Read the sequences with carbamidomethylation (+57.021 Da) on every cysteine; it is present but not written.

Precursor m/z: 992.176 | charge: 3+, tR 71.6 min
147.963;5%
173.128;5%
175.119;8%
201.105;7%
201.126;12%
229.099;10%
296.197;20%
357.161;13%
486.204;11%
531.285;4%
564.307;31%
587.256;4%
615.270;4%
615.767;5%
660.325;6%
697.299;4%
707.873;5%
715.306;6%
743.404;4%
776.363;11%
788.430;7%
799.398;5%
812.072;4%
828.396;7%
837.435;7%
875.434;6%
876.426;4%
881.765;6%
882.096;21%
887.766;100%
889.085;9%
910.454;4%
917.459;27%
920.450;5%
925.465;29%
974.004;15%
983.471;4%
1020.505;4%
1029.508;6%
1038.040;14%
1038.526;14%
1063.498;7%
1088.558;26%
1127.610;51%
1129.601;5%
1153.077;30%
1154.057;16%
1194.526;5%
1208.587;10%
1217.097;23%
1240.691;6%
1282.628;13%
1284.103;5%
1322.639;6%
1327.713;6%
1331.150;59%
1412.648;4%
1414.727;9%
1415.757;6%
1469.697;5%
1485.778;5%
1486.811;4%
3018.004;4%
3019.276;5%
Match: LSLPMQETQLCSTASSLPLEKEEQVR (90%)
Formula: C125H212N34O45S2; Calculated monoisotopic mass: 2973.4787 Da; Share of listed intensity explained: 76%; Backbone bonds with an ion: 19 of 25; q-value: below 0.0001; Protein match: Golgin subfamily A member 3 (Golga3, P55937); Location: 126-151; Organism: Mus musculus
Labelled peaks:
173.13,a(2)
175.12,y(1)
201.11,int. PM-CO
201.13,b(2)
229.10,int. PM
296.20,b(3)-H2O
357.16,int. PMQ
486.20,int. PMQE
531.29,y(4)
564.31,y(9)^2
660.33,y(5)
707.87,y(12)^2
715.31,int. PMQETQ
743.40,y(13)^2
788.43,y(6)
799.40,b(7)
837.44,y(15)^2
887.77,y(23)^3
917.46,y(7)
925.47,y(24)^3
974.00,y(17)^2
1029.51,y(18)-NH3^2
1038.04,y(18)^2
1088.56,y(19)^2
1127.61,y(9)
1153.08,y(20)^2
1208.59,y(21)-NH3^2
1217.10,y(21)^2
1240.69,y(10)
1282.63,y(22)^2
1322.64,y(23)-NH3^2
1327.71,y(11)
1331.15,y(23)^2
1414.73,y(12)
1485.78,y(13)

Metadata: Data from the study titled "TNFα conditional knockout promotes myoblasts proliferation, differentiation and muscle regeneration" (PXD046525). The sample derives from Mus musculus. The study asks how loss of TNFα in muscle affects myoblast differentiation and which proteins in the TNFα pathway change. Primary myoblasts from floxed control and TNFα conditional knockout mice were differentiated for 2 days, and their nuclear and cytoplasmic proteins were profiled separately. Experimental condition: material: primary myoblasts; genotype: floxed control (Tnf flox); time: 2 days differentiation; extract: nuclear protein fraction. Digest: trypsin. The peptide ions were fragmented by HCD; the mass spectrometer was Orbitrap Exploris 480.